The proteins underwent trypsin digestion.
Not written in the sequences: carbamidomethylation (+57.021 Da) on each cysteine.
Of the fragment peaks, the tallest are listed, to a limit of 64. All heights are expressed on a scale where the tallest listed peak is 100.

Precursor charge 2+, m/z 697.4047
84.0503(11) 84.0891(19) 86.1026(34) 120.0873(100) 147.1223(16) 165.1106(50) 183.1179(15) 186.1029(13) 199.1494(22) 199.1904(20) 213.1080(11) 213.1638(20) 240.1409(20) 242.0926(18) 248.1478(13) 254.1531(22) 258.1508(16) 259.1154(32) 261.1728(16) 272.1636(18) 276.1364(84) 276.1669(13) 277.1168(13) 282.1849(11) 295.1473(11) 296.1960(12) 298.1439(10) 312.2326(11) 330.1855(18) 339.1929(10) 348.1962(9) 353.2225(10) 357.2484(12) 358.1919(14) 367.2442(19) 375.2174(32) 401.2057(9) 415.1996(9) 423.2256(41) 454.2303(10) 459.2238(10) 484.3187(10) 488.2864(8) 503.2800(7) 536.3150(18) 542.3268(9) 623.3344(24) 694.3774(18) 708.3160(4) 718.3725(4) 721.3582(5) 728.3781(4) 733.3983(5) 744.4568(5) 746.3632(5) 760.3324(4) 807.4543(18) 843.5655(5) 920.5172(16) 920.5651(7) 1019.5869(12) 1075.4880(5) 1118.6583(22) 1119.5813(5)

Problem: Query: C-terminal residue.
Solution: Lysine, i.e. K.

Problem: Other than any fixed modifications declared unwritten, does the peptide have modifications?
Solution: No, none.

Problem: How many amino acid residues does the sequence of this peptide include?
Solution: 12 amino acid residues.

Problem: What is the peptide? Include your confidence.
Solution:
* FQVVLIASLFEK | 0.99

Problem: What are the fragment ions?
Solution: 423.2256 (y3), 536.3150 (y4), 623.3344 (y5), 694.3774 (y6), 807.4543 (y7), 920.5651 (y8), 1019.5869 (y9), 276.1364 (b2), 375.2174 (b3), 1118.6583 (b10), 258.1508 (y2-H2O), 259.1154 (b2-NH3), 248.1478 (a2), 254.1531 (internal-IAS-H2O), 272.1636 (internal-IAS), 312.2326 (internal-VVL), 330.1855 (internal-SLF-H2O), 348.1962 (internal-SLF)